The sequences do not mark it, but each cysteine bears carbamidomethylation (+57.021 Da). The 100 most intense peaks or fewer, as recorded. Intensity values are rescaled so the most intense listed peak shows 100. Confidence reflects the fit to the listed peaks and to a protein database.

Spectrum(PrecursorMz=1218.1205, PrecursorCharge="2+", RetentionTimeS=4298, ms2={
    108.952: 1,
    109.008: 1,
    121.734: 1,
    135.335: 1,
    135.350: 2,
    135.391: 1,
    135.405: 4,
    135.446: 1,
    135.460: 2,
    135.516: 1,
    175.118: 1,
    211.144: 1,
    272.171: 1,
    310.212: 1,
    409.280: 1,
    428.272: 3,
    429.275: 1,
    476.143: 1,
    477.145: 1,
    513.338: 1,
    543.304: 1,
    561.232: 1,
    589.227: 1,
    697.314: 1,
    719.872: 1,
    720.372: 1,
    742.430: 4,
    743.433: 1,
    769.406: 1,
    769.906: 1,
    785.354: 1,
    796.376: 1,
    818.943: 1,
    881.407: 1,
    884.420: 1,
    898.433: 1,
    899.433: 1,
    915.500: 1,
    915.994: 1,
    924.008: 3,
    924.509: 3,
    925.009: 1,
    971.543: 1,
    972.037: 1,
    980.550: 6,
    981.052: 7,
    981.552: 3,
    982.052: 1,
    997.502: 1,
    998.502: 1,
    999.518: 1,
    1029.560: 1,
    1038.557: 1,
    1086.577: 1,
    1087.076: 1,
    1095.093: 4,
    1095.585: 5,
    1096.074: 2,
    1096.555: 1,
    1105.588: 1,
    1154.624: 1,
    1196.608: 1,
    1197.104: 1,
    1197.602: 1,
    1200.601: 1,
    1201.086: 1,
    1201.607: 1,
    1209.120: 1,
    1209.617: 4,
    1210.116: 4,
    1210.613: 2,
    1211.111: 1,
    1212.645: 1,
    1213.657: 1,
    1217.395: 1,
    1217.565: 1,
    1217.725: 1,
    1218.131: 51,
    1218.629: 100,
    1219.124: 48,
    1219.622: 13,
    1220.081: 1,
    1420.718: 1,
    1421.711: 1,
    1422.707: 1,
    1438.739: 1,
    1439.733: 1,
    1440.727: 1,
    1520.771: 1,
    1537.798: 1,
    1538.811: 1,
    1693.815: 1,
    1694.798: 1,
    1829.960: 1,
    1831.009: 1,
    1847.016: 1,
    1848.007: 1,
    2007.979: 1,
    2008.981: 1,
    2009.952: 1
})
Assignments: y1 = 175.118; int. IP = 211.144; y2 = 272.171; int. PLV = 310.212; int. PLVV = 409.280; y3 = 428.272; y3 M+1 = 429.275; b4 = 476.143; b4 M+1 = 477.145; y4 = 543.304; a5 = 561.232; b5 = 589.227; y13(2+) = 719.872; y13(2+) M+1 = 720.372; y6 = 742.430; y6 M+1 = 743.433; y14(2+) = 769.406; y14(2+) M+1 = 769.906; y15(2+) = 818.943; b8-17 = 881.407; b8 = 898.433; b8 M+1 = 899.433; y17-17(2+) = 915.500; y17-17(2+) M+1 = 915.994; y17(2+) = 924.008; y17(2+) M+1 = 924.509; y17(2+) M+2 = 925.009; y18-18(2+) = 971.543; y18-17(2+) = 972.037; y18(2+) = 980.550; y18(2+) M+1 = 981.052; y18(2+) M+2 = 981.552; y18(2+) M+3 = 982.052; b9 = 997.502; b9 M+1 = 998.502; y19-17(2+) = 1029.560; y20-17(2+) = 1086.577; y20-17(2+) M+1 = 1087.076; y20(2+) = 1095.093; y10-17 = 1096.555; precursor-18(2+) = 1209.120; precursor-17(2+) = 1209.617; precursor-17(2+) M+1 = 1210.116; precursor-17(2+) M+2 = 1210.613; precursor-17(2+) M+3 = 1211.111; y11 = 1212.645; y11 M+1 = 1213.657; y13-18 = 1420.718; y13-17 = 1421.711; y13-17 M+1 = 1422.707; y13 = 1438.739; y13 M+1 = 1439.733; y13 M+2 = 1440.727; y14-17 = 1520.771; y14 = 1537.798; y14 M+1 = 1538.811; b16 = 1693.815; y17 = 1847.016; y17 M+1 = 1848.007; b19 = 2007.979; b19 M+1 = 2008.981
Possible identities:
#1 MDNDIPLVVPEVNAADAKDRPR [near certain]
PTMs: none; Calculated mass: 2434.2275 Da; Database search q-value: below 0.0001; From protein: Aspartate-semialdehyde dehydrogenase (asd, A0A139KUL1); Species: Bacteroides intestinalis; Precursor neutral mass: 2434.226 Da

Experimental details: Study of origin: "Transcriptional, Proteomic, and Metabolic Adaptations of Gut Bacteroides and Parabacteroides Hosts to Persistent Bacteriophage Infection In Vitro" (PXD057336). Proteins were cut into peptides with trypsin. Fragmentation was carried out by HCD, with Orbitrap Exploris 480 as the instrument.